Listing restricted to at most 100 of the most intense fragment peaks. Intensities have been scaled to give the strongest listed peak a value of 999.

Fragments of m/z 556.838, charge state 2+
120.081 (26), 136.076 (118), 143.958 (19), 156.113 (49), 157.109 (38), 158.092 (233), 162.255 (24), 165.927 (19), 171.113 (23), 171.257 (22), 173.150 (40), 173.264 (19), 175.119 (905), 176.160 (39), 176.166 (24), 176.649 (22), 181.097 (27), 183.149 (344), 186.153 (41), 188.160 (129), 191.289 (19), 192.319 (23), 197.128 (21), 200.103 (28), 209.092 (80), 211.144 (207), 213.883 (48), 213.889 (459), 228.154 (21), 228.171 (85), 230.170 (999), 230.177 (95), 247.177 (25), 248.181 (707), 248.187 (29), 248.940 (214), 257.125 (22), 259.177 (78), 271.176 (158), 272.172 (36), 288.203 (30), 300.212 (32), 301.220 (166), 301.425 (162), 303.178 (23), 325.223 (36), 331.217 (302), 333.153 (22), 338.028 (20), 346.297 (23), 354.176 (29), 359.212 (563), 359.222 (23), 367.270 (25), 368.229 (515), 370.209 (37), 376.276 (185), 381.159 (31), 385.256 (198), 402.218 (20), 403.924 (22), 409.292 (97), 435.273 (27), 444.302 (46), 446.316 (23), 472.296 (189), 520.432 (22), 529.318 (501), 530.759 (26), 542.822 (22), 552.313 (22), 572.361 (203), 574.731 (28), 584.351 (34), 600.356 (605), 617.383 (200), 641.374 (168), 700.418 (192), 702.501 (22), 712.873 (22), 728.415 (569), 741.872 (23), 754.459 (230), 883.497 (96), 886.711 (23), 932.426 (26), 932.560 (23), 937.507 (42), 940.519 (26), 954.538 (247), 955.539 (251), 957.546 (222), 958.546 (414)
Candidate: [+229.1629]-EIGAQPLR
Assignment confidence: very high, 99%
Elemental formula: C46[13C]4H86N13[15N]O14
Theoretical neutral mass: 1111.6552 Da
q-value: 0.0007
Residues the ladder does not order: none
Peak labels:
230.17	intact tag
175.12	y1
600.36	b4
728.42	b5
359.21	b1
368.23	y3-NH3
529.32	b3
183.15	internal-PL-CO
331.22	a1
158.09	y1-NH3
754.46	y7
211.14	internal-PL
572.36	a4
385.26	y3
700.42	a5
472.30	b2
641.37	y6
271.18	y2-NH3
444.30	a2
157.11	y1-H2O
370.21	internal-IGAQ
584.35	y5
288.20	y2
354.18	internal-GAQP
200.10	internal-AQ
171.11	internal-IG
257.13	internal-GAQ

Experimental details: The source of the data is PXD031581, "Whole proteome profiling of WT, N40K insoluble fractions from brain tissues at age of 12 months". The sample comes from Mus musculus. Experimental condition: run type: fraction series; material: hippocampus; time: 12 months of age; extract: RIPA-insoluble fraction (8 M urea, 2% SDS); tmt mix: wild type and N40K transgenic; fraction: 34. The protease used was trypsin. Tandem mass spectra were obtained on Q Exactive HF by means of HCD fragmentation.